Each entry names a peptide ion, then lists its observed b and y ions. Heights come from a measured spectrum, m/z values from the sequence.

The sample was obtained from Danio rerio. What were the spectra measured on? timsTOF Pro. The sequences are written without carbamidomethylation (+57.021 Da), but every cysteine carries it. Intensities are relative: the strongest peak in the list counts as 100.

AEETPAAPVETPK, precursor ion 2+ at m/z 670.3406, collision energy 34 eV
- 201.087; 41 b_2
- 244.166; 11 y_2
- 330.130; 57 b_3
- 345.213; 21 y_3
- 431.177; 69 b_4
- 474.256; 11 y_4
- 528.230; 11 b_5
- 573.324; 10 y_5
- 599.267; 25 b_6
- 670.304; 15 b_7
- 670.377; 100 y_6
- 741.414; 36 y_7
- 767.357; 5 b_8
- 812.451; 33 y_8
- 866.425; 6 b_9
- 909.504; 97 y_9
- 1010.552; 12 y_10
- 1139.594; 8 y_11

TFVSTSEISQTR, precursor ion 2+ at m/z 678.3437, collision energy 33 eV
- 249.123; 83 b_2
- 276.167; 51 y_2
- 348.192; 100 b_3
- 404.225; 61 y_3
- 435.224; 29 b_4
- 491.257; 94 y_4
- 536.271; 64 b_5
- 604.341; 31 y_5
- 733.384; 31 y_6
- 752.346; 32 b_7
- 820.416; 18 y_7
- 921.464; 14 y_8
- 1008.496; 57 y_9
- 1107.564; 75 y_10

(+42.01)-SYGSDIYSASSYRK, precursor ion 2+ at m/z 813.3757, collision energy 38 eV
- 293.113; 28 b_2
- 350.135; 52 b_3
- 437.167; 7 b_4
- 466.277; 15 y_3
- 552.194; 15 b_5
- 553.309; 36 y_4
- 640.341; 34 y_5
- 665.278; 100 b_6
- 711.378; 28 y_6
- 798.410; 32 y_7
- 961.474; 34 y_8
- 1074.558; 13 y_9
- 1189.585; 6 y_10
- 1333.638; 13 y_12

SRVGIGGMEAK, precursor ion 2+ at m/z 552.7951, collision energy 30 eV
- 218.150; 4 y_2
- 244.140; 11 b_2
- 343.209; 13 b_3
- 347.193; 31 y_3
- 400.230; 23 b_4
- 478.233; 16 y_4
- 513.314; 25 b_5
- 535.254; 4 y_5
- 570.336; 14 b_6
- 592.276; 20 y_6
- 627.357; 100 b_7
- 705.360; 10 y_7
- 758.398; 35 b_8
- 762.381; 25 y_8
- 861.450; 10 y_9
- 887.440; 58 b_9
- 958.477; 16 b_10

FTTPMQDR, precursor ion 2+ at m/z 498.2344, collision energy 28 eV
- 249.123; 11 b_2
- 290.146; 80 y_2
- 418.204; 38 y_3
- 549.245; 48 y_4
- 646.298; 100 y_5
- 706.323; 29 b_6
- 747.345; 89 y_6
- 848.393; 32 y_7

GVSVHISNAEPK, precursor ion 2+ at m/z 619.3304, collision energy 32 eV
- 244.129; 8 b_3
- 244.166; 64 y_2
- 343.198; 5 b_4
- 373.208; 15 y_3
- 444.245; 9 y_4
- 480.257; 92 b_5
- 558.288; 10 y_5
- 593.341; 48 b_6
- 645.320; 53 y_6
- 680.373; 41 b_7
- 758.404; 30 y_7
- 794.416; 13 b_8
- 865.453; 32 b_9
- 895.463; 100 y_8
- 994.495; 49 b_10
- 994.532; 14 y_9
- 1081.564; 13 y_10

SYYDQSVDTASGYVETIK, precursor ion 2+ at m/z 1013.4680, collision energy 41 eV
- 251.103; 51 b_2
- 361.245; 48 y_3
- 414.166; 65 b_3
- 490.287; 56 y_4
- 529.193; 42 b_4
- 589.356; 74 y_5
- 657.251; 28 b_5
- 744.284; 35 b_6
- 752.419; 51 y_6
- 809.440; 12 y_7
- 843.352; 27 b_7
- 896.472; 79 y_8
- 958.379; 65 b_8
- 967.509; 61 y_9
- 1068.557; 51 y_10
- 1183.584; 100 y_11
- 1217.496; 58 b_11
- 1282.652; 39 y_12
- 1369.685; 13 y_13

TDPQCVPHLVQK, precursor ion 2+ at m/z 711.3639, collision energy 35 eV
- 275.171; 44 y_2
- 314.135; 20 b_3
- 374.240; 24 y_3
- 442.193; 36 b_4
- 487.324; 74 y_4
- 602.224; 40 b_5
- 624.383; 38 y_5
- 701.292; 34 b_6
- 721.436; 100 y_6
- 798.345; 7 b_7
- 820.504; 21 y_7
- 935.404; 18 b_8
- 980.535; 59 y_8
- 1048.488; 20 b_9
- 1108.593; 20 y_9
- 1147.556; 7 b_10
- 1205.646; 18 y_10
- 1275.615; 11 b_11